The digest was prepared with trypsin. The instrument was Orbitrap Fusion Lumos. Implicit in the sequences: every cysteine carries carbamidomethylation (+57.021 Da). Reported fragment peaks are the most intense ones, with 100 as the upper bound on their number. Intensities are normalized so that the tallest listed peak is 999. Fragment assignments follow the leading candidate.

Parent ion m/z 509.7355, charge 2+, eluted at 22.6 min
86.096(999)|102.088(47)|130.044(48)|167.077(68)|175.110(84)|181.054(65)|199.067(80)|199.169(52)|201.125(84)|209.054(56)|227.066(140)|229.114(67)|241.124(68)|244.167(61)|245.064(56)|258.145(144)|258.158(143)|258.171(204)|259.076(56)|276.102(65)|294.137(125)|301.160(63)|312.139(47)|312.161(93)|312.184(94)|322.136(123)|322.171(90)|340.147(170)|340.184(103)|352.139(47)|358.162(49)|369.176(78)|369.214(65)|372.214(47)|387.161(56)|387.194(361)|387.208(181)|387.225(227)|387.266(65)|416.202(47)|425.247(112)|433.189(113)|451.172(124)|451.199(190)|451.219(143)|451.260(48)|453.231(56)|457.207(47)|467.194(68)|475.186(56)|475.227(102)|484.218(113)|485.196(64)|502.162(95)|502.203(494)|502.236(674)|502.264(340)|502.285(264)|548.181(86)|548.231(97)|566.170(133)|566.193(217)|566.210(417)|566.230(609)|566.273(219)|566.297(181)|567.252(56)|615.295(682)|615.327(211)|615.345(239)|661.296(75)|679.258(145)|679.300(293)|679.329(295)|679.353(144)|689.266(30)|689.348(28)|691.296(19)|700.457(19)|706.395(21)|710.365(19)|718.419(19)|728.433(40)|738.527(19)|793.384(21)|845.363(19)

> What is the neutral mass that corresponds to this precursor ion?
1017.456 Da = 2 × (m/z − 1.00728).

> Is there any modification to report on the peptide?
Yes. Modification list: cyclisation to pyroglutamate on the N-terminus and oxidation on M7.

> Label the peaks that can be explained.
86.096 is Imm-L/I; 199.067 is a2+; 209.054 is b2-H2O+; 227.066 is b2+; 258.158 is y2-CH4SO+; 312.161 is a3+; 322.136 is b3-H2O+; 340.147 is b3+; 358.162 is int LDE; 387.194 is y3-CH4SO+; 433.189 is y3-H2O+; 451.199 is y3+; 453.231 is b4+; 566.230 is y4+; 661.296 is y5-H2O+; 679.300 is y5+

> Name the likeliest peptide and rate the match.
(pyro)-QDILDEM(ox)R, very strong

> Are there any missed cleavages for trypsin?
Count: 0.

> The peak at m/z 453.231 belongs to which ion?
The peak at m/z 453.231 is the ion b4+, which here means the first 4 residues (QDIL), charge 1+.

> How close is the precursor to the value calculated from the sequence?
theoretical_mz=509.7291; error=+12.5 ppm.